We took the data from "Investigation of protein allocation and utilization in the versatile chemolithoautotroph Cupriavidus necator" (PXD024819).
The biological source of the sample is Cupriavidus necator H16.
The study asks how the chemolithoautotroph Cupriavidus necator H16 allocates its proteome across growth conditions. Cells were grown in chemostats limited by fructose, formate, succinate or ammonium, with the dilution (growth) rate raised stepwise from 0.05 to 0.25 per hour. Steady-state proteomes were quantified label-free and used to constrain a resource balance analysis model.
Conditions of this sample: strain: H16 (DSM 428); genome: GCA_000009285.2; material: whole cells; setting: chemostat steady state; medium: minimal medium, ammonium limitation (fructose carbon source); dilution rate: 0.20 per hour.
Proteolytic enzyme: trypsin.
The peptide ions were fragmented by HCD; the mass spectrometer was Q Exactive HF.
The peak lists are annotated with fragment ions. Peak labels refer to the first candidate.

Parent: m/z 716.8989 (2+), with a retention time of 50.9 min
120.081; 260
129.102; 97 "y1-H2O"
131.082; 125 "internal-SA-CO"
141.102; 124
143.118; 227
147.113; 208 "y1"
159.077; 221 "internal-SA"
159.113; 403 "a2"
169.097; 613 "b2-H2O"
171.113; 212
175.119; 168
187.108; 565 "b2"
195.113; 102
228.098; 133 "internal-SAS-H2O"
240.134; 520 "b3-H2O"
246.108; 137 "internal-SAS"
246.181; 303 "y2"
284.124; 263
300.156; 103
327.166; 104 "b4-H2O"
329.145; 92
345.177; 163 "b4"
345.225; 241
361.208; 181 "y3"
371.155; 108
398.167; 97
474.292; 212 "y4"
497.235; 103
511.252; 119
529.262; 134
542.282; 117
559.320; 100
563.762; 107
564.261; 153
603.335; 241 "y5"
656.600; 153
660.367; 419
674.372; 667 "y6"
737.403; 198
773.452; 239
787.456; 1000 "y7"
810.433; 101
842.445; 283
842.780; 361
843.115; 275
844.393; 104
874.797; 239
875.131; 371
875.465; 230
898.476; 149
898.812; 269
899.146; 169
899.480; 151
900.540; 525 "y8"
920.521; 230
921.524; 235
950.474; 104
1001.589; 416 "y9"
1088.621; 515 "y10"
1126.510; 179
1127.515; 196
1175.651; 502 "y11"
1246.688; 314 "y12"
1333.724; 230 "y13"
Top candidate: VSASSTILAELDVK
Assignment confidence: 99%
Not ruled out: none in contention
PTMs: none
Chemical formula: C62H109N15O23
Bond coverage: 13 of 13
Order taken from the database: none